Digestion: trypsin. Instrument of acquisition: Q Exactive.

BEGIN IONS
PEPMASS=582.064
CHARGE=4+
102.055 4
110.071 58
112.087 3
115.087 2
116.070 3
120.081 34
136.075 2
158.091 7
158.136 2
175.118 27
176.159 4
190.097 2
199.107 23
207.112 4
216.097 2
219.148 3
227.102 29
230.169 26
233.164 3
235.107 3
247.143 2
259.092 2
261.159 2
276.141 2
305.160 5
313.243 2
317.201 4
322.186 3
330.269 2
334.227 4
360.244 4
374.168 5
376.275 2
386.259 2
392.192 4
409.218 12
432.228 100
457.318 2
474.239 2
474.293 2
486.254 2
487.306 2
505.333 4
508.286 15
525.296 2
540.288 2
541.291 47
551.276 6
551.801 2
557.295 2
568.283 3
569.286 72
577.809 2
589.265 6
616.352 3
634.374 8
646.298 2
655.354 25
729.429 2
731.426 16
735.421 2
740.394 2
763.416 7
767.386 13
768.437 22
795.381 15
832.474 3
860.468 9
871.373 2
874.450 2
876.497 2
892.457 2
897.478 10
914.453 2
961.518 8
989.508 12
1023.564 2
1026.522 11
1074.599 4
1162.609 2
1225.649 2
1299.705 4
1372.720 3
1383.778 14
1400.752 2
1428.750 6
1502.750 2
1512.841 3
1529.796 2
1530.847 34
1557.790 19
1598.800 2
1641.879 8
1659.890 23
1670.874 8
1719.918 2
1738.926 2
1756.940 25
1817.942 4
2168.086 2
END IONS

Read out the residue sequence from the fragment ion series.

Since the precursor at m/z 582.064 has charge 4+, its neutral mass is 2324.227 Da.

Start at 19.018 (water plus a proton) and follow the y series from the C-terminus:
y1 175.118: +156.100 = R
y2 322.186: +147.068 = F
y3 409.218: +87.032 = S
y4 508.286: +99.068 = V
y5 655.354: +147.068 = F
y6 768.437: +113.083 = L/I
y7 897.478: +129.041 = E
y8 1026.522: +129.044 = E
y9 1383.778: +357.256 = K(+229.16)
y10 1530.847: +147.069 = F
y11 1659.890: +129.043 = E
y12 1756.940: +97.050 = P
End of the y ladder to MH+: 568.29 = an unassigned stretch

b ions in order from the N-terminus, measured from a proton (1.007):
b1 317.201: +316.194 = S with the terminal +229.16
b2 432.228: +115.027 = D
b3 569.286: +137.058 = H
b5 795.381: +226.095 = a gap, perhaps E + P
b7 1299.705: +504.324 = a gap, perhaps F + K(+229.16)
b8 1428.750: +129.045 = E
b9 1557.790: +129.040 = E
b10 1670.874: +113.084 = L/I
b11 1817.942: +147.068 = F

The matched sequence, (+229.16)-SDHPEFK(+229.16)EELFVSFR, has a theoretical mass of 2324.221 Da. The masses do not tell L from I, so that choice is not read from the ladders.

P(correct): 0.99
Ions assigned: 102.055 -> imm(E), 110.071 -> imm(H), 112.087 -> imm(R-NH3), 120.081 -> imm(F), 158.091 -> y1-NH3, 175.118 -> y1, 199.107 -> internal PE-CO, 207.112 -> internal SF-CO, 219.148 -> internal FV-CO, 227.102 -> internal PE, 230.169 -> cleaved tag, 233.164 -> internal LF-CO, 235.107 -> internal SF, 247.143 -> internal FV, 259.092 -> internal EE, 261.159 -> internal LF, 276.141 -> b3-H2O^2, 305.160 -> y2-NH3, 317.201 -> b1, 322.186 -> y2, 374.168 -> internal PEF, 392.192 -> y3-NH3, 409.218 -> y3, 432.228 -> b2, 487.306 -> internal K(+229.16)E, 505.333 -> internal FK(+229.16), 508.286 -> y4, 541.291 -> a3, 551.276 -> b3-H2O, 569.286 -> b3, 577.809 -> precursor-NH3^4, 616.352 -> internal K(+229.16)EE, 634.374 -> internal EFK(+229.16), 655.354 -> y5, 729.429 -> internal K(+229.16)EEL, 731.426 -> internal PEFK(+229.16), 763.416 -> internal EFK(+229.16)E, 767.386 -> a5, 768.437 -> y6, 795.381 -> b5, 860.468 -> internal PEFK(+229.16)E, 897.478 -> y7, 989.508 -> internal PEFK(+229.16)EE, 1026.522 -> y8, 1299.705 -> b7, 1383.778 -> y9, 1400.752 -> a8, 1428.750 -> b8, 1512.841 -> y10-H2O, 1529.796 -> a9, 1530.847 -> y10, 1557.790 -> b9, 1641.879 -> y11-H2O, 1659.890 -> y11, 1670.874 -> b10, 1738.926 -> y12-H2O, 1756.940 -> y12, 1817.942 -> b11